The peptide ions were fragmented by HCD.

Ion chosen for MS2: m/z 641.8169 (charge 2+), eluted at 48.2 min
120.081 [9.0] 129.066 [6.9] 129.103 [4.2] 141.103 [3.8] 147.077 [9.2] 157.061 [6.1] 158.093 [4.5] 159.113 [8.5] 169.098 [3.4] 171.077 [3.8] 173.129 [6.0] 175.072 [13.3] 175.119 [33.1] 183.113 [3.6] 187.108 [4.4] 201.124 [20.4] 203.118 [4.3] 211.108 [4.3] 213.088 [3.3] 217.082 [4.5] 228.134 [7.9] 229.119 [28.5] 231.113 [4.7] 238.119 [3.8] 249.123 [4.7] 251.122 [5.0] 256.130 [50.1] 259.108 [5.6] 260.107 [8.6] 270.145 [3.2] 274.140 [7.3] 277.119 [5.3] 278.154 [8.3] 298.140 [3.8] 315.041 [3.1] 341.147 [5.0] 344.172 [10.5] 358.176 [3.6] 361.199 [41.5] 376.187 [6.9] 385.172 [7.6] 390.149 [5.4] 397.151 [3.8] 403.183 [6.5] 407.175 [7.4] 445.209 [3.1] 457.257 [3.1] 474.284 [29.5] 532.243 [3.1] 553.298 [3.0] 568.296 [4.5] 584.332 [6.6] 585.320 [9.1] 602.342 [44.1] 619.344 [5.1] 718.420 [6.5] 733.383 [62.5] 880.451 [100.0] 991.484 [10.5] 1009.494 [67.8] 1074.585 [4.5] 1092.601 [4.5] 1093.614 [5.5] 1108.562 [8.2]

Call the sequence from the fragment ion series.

Given a precursor m/z of 641.8169 and a charge of 2+, the neutral mass equals 1281.619 Da.

y ladder from the C-terminus, baseline water + proton = 19.018:
y1 175.119: +156.101 = R
y2 361.199: +186.080 = W
y3 474.284: +113.085 = L/I
y4 602.342: +128.058 = Q
y5 733.383: +131.041 = M
y6 880.451: +147.068 = F
y7 1009.494: +129.043 = E
y8 1108.562: +99.068 = V
Difference between MH+ and the last y ion: 174.06 = tentatively S + S

b series (read from the N-terminus; start 1.007, a proton):
b2 175.072: +174.065 = tentatively S + S
b3 274.140: +99.068 = V
b4 403.183: +129.043 = E

Reading, N- to C-terminus: {174.065}VEFMQLWR (unresolved stretches are given as masses). Mass does not tell L from I, so L stands for either.

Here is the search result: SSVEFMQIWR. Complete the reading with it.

The gap of 174.065 is SS, calculated 174.064.
Total: 1281.618 Da calculated, 1281.619 Da from the precursor.

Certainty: secure, 99%
Annotated peaks: {"175.119": "y1", "361.199": "y2", "474.284": "y3", "602.342": "y4", "733.383": "y5", "880.451": "y6", "1009.494": "y7", "1108.562": "y8", "175.072": "b2", "274.140": "b3", "403.183": "b4", "158.093": "y1-NH3", "344.172": "y2-NH3", "457.257": "y3-NH3", "584.332": "y4-H2O", "585.320": "y4-NH3", "991.484": "y7-H2O", "157.061": "b2-H2O", "256.130": "b3-H2O", "385.172": "b4-H2O", "532.243": "b5-H2O", "147.077": "a2", "159.113": "internal-SV-CO", "169.098": "internal-SV-H2O", "187.108": "internal-SV", "201.124": "internal-VE-CO", "211.108": "internal-VE-H2O", "229.119": "internal-VE", "249.123": "internal-EF-CO", "259.108": "internal-EF-H2O", "260.107": "internal-MQ", "277.119": "internal-EF", "358.176": "internal-VEF-H2O", "376.187": "internal-VEF", "407.175": "internal-FMQ", "120.081": "immonium F"}